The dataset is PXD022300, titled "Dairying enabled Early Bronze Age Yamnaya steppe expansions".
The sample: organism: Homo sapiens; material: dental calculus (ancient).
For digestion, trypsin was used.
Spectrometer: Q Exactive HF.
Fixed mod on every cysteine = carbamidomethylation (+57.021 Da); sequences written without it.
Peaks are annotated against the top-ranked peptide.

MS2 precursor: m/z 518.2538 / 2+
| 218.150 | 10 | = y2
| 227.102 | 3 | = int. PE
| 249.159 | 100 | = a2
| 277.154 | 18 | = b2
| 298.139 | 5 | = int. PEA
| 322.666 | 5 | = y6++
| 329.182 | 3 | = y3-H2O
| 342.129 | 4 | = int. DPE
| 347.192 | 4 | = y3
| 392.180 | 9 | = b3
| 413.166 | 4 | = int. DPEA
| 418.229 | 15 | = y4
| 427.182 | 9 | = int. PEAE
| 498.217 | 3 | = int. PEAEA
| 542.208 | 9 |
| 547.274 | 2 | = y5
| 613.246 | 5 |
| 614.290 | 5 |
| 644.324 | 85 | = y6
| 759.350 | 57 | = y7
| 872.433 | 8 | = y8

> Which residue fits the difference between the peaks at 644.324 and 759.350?
The gap amounts to 115.026; the matching residue is aspartate (D) at residue mass 115.027.

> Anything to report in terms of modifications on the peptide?
None.

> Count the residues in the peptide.
Its length is 9 residues.

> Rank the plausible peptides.
YLDPEAEAK, probability 0.99

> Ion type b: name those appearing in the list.
b2 and b3.

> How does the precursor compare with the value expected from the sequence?
The error is +1.0 ppm, given a calculated m/z of 518.2533.